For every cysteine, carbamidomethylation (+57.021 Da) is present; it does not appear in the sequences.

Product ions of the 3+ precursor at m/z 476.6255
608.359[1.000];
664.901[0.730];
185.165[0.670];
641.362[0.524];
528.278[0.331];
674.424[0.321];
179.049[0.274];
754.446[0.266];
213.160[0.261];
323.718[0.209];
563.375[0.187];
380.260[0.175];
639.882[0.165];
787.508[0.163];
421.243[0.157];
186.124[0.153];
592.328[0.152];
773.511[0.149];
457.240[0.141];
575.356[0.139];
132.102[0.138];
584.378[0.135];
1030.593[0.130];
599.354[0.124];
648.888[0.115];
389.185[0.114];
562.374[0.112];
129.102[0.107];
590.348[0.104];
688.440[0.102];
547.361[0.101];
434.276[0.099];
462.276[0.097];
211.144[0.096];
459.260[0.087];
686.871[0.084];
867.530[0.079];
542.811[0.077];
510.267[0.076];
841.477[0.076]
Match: VLGKYILLAHSTL - secure
Modified residues: none | Elemental formula: C68H114N16O17 | Monoisotopic mass: 1426.8548 Da | Matched intensity: 66% | Residues whose order the peaks leave open: G3-K4, H10-T12
Peak annotations:
m/z 608.359: y11++
m/z 664.901: y12++
m/z 185.165: a2
m/z 641.362: y6
m/z 528.278: y5
m/z 674.424: b6
m/z 754.446: y7
m/z 213.160: b2
m/z 639.882: b12-H2O++
m/z 787.508: b7
m/z 186.124: int GK
m/z 457.240: y4
m/z 132.102: y1
m/z 1030.593: y9
m/z 599.354: y11-H2O++
m/z 648.888: b12++
m/z 867.530: y8
m/z 510.267: y5-H2O

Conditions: Sample conditions: run type: standard. The spectra were recorded with HCD fragmentation. Origin: chemical peptide synthesis.